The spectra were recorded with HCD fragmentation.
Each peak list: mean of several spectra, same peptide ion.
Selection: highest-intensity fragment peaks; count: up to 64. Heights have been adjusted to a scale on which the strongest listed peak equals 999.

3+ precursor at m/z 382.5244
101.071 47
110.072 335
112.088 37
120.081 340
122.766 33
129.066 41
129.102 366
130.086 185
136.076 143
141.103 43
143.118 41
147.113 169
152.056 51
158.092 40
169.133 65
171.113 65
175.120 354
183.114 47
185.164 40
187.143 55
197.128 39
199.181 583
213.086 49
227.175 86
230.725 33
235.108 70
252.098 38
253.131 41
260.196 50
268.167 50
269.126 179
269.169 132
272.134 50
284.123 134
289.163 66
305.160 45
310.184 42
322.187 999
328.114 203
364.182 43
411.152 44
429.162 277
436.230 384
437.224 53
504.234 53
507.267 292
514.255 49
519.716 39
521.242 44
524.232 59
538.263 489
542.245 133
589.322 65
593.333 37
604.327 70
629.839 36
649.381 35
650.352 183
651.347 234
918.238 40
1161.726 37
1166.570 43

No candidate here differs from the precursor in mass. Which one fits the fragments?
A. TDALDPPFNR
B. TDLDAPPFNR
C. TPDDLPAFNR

C

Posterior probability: 99%
Ion assignments:
imm R-17 112.088
imm F 120.081
y1-17 158.092
a2 171.113
y1 175.120
y2-17 272.134
y2 289.163
internal PDD 328.114
b4-18 411.152
b4 429.162
y3 436.230
y4 507.267
a5 514.255
b5-18 524.232
b5 542.245